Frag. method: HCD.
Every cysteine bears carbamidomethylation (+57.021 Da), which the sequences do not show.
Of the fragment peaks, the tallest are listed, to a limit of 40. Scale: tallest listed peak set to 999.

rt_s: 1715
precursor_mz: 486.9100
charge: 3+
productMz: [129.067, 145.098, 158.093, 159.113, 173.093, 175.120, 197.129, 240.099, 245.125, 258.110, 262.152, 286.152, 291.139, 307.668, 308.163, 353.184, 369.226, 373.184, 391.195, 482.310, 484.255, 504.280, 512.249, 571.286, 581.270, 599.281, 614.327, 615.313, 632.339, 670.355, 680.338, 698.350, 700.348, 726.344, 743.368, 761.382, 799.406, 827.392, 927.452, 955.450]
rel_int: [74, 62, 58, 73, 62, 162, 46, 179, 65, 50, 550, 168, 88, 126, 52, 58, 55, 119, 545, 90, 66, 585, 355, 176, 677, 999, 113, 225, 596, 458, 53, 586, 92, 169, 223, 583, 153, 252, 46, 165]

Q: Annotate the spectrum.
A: y1 at 175.120, y2 at 262.152, y3 at 391.195, y4 at 504.280, y5 at 632.339, y6 at 761.382, b2 at 286.152, b4 at 512.249, b5 at 599.281, b6 at 698.350, b7 at 827.392, b8 at 955.450, y1-17 at 158.093, y2-17 at 245.125, y3-18 at 373.184, y5-18 at 614.327, y5-17 at 615.313, y5-18(2+) at 307.668, y5-17(2+) at 308.163, y6-18 at 743.368, b5-18 at 581.270, b5-18(2+) at 291.139, b6-18 at 680.338, a4 at 484.255, a5 at 571.286, a6 at 670.355, a8 at 927.452, int EQ-18 at 240.099, int EQ at 258.110

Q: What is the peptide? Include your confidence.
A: REPESVEQLESR
Match confidence: 90%
Not ruled out: none

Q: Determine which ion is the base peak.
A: For m/z 599.281, the assignment is b5: the first 5 residues (REPES), charge 1+.